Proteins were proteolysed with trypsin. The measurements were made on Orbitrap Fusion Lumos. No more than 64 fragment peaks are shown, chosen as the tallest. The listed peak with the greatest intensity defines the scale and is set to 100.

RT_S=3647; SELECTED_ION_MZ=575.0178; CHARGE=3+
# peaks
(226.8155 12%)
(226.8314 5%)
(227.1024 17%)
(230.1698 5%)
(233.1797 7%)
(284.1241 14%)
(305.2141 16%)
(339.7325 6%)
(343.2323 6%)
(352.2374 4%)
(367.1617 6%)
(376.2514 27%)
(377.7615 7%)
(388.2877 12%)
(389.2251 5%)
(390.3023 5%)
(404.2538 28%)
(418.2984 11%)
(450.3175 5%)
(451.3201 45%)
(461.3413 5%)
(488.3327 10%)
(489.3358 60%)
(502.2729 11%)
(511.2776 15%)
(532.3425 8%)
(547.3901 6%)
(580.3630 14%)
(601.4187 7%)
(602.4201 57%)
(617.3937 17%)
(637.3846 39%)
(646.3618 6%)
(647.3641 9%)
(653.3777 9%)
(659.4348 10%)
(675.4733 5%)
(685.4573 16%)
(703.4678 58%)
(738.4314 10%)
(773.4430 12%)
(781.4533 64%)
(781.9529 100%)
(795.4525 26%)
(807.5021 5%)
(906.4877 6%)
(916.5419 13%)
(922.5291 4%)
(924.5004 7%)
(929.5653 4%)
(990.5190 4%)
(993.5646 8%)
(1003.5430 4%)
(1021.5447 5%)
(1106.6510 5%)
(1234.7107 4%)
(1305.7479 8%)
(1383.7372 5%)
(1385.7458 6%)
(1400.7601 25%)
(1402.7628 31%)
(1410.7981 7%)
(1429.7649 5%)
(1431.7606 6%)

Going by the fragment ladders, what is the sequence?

Charge 3+ and m/z 575.0178 put the neutral mass of the precursor at 1722.032 Da.

Reading from the C-terminal end, the y series starts at water plus a proton (19.018):
y 807.5021: +788.4843 = an unread stretch
y 922.5291: +115.0270 = D
y 993.5646: +71.0355 = A
y 1106.6510: +113.0864 = L/I
y 1234.7107: +128.0597 = Q
y 1305.7479: +71.0372 = A
From the last y ion to the intact peptide (MH+): 417.29 = L/I with the terminal +304.21

The b ions, taken from the N-terminus, build up from a proton (1.007):
b1 418.2984: +417.2911 = L/I with the terminal +304.21
b2 489.3358: +71.0374 = A
b3 617.3937: +128.0579 = Q
b 916.5419: +299.1482 = a mass that would fit L/I + W
MH+ less water exceeds the last b ion by 788.49, corresponding to an unread stretch

Partial sequence: (tmtpro)-LAQLAD[gap 788.4843]. Mass does not tell L from I, so L stands for either.

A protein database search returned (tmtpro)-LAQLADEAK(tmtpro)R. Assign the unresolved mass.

The gap of 788.4843 is EAK(tmtpro)R, calculated 788.483.
Total: 1722.029 Da calculated, 1722.032 Da from the precursor.

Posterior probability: 0.99
What each peak is: 305.2141: whole tag | 339.7325: y3 2+ | 390.3023: a1 | 404.2538: y4 2+ | 418.2984: b1 | 461.3413: a2 | 489.3358: b2 | 617.3937: b3 | 653.3777: y9 2+ | 807.5021: y4 | 916.5419: b6 | 922.5291: y5 | 993.5646: y6 | 1106.6510: y7 | 1234.7107: y8 | 1305.7479: y9